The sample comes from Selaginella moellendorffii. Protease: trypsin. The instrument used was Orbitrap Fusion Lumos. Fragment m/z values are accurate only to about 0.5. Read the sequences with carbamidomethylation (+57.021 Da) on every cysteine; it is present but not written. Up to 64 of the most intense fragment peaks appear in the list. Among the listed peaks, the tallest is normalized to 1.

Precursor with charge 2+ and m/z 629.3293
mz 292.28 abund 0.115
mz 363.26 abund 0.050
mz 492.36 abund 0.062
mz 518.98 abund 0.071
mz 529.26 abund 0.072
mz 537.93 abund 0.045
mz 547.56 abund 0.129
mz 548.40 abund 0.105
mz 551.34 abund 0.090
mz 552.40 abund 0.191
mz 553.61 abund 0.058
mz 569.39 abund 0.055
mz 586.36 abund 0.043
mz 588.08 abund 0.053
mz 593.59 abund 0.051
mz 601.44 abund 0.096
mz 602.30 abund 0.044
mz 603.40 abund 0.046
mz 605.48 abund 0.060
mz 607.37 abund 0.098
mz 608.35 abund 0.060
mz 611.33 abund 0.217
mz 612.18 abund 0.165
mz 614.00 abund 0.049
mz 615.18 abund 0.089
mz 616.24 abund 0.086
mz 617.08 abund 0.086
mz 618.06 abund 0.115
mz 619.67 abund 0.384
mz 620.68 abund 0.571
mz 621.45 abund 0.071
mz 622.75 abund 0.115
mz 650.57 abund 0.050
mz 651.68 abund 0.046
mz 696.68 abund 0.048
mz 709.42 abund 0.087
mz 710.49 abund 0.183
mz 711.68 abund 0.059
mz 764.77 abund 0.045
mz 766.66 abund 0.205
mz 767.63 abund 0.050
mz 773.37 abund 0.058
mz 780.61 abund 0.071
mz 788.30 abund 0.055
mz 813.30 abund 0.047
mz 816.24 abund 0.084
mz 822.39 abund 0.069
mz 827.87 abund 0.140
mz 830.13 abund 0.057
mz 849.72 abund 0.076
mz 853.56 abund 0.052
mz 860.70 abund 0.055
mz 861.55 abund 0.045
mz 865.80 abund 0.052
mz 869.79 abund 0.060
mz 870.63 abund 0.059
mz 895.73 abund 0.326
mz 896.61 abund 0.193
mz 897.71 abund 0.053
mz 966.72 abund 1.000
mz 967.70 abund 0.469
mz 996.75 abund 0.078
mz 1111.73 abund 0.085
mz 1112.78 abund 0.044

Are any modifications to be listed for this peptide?
No, none to report.

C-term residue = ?
Lysine, i.e. K.

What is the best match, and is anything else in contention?
YKAEFPIFDK (0.99)

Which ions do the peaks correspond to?
b2 at 292.28, b3 at 363.26, b4 at 492.36, y5-H2O at 601.44, y5-H2O iso1 at 602.30, y5 at 619.67, precursor-H2O++ at 620.68, y6 at 766.66, y6 iso1 at 767.63, b7 at 849.72, y7 at 895.73, y7 iso1 at 896.61, y8 at 966.72, y8 iso1 at 967.70, b8 at 996.75, b9 at 1111.73, b9 iso1 at 1112.78

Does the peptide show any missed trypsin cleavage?
The missed-cleavage count is 1, with no cut after K2.

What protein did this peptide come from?
Glutathione peroxidase (SELMODRAFT_228619, D8S7N0), residues 173 to 182 (shared; other genes: 1).

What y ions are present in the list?
y5, y6, y7 and y8.